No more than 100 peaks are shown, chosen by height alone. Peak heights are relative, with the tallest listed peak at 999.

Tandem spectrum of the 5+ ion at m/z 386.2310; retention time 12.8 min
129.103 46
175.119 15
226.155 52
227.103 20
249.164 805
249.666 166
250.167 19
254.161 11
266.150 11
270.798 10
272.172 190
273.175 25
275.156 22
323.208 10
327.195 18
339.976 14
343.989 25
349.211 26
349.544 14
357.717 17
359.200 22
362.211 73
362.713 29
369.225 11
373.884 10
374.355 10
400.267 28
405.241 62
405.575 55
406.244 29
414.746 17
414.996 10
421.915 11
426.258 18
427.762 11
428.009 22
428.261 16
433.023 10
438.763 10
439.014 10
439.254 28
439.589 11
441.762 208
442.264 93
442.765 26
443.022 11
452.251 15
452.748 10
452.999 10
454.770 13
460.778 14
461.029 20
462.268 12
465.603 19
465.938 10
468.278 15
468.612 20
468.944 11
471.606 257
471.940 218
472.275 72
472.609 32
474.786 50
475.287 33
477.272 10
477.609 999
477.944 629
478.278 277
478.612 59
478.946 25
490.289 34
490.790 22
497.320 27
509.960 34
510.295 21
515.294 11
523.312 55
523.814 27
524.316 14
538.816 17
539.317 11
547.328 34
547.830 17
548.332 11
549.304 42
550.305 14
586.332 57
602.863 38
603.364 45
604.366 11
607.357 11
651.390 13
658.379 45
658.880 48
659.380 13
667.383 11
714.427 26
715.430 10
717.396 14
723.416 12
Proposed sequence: SARLSAKPAPPKPEPKPR (0.98)
Mods: none
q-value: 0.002
Species: Homo sapiens
Identified fragments: 175.119 y1 | 272.172 y2 | 400.267 y3 | 497.320 y4 | 249.164 y4^2 | 723.416 y6 | 362.211 y6^2 | 426.258 y7^2 | 474.786 y8^2 | 523.312 y9^2 | 349.211 y9^3 | 607.357 y11^2 | 405.241 y11^3 | 428.261 b4 | 515.294 b5 | 586.332 b6 | 714.427 b7 | 357.717 b7^2 | 441.762 b9^2 | 490.289 b10^2 | 327.195 b10^3 | 538.816 b11^2 | 602.863 b12^2 | 651.390 b13^2 | 477.609 b14^3 | 509.960 b15^3 | 254.161 y2-H2O | 226.155 internal KP | 227.103 internal PE | 266.150 internal PAP | 323.208 internal PPK | 452.251 internal PKPE | 549.304 internal PPKPE | 249.666 y4^2 iso1 | 250.167 y4^2 iso2 | 273.175 y2 iso1 | 349.544 y9^3 iso1 | 362.713 y6^2 iso1 | 405.575 y11^3 iso1 | 442.264 b9^2 iso1 | 442.765 b9^2 iso2 | 475.287 y8^2 iso1 | 477.944 b14^3 iso1 | 478.278 b14^3 iso2 | 478.612 b14^3 iso3 | 490.790 b10^2 iso1 | 510.295 b15^3 iso1 | 523.814 y9^2 iso1 | 524.316 y9^2 iso2 | 539.317 b11^2 iso1 | 550.305 internal PPKPE iso1 | 603.364 b12^2 iso1 | 715.430 b7 iso1

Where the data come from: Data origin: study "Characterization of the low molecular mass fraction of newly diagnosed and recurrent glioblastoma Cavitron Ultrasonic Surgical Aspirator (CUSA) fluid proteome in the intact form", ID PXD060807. Source species: Homo sapiens. Protease treatment was omitted before the peptides were measured. The instrument used was LTQ Orbitrap Elite.